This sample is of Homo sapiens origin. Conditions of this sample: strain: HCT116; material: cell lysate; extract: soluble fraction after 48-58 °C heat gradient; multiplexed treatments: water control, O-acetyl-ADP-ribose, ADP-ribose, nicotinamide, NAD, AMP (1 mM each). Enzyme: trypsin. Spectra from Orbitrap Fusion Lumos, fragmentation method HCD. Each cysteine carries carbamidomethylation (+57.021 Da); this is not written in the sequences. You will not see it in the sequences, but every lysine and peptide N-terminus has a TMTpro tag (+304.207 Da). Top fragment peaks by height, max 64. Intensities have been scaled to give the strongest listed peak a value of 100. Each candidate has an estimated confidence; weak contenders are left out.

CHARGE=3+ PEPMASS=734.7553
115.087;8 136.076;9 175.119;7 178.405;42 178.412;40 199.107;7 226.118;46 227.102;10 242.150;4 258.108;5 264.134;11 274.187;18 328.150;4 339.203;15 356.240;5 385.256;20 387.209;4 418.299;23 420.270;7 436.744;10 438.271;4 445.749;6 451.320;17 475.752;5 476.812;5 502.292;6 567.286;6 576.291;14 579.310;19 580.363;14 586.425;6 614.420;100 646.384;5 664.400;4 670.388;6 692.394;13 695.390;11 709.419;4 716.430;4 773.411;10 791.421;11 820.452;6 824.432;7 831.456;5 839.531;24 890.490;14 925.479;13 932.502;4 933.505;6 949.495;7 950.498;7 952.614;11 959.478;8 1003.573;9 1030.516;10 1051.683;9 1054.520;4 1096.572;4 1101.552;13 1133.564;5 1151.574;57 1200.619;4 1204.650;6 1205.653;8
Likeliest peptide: LPVPQLVPETEDEK
Conf.: 0.99
Calculated mass: 2201.2440 Da
Explained intensity: 43%
Bonds covered: 11 of 13
Source protein: Cytosolic acyl coenzyme A thioester hydrolase (ACOT7, O00154)
Position in protein: 342-355
Peptide ends: one end was not made by the enzyme
Peak labels: internal PET at 328.150, internal PQL at 339.203, b1 at 418.299, internal VPQL at 438.271, y1 at 451.320, y7-H2O++ at 567.286, y7++ at 576.291, y2 at 580.363, a3 at 586.425, b3 at 614.420, y3 at 695.390, y4 at 824.432, b5 at 839.531, y5 at 925.479, b6 at 952.614, b7 at 1051.683, y6 at 1054.520, y7-H2O at 1133.564, y7 at 1151.574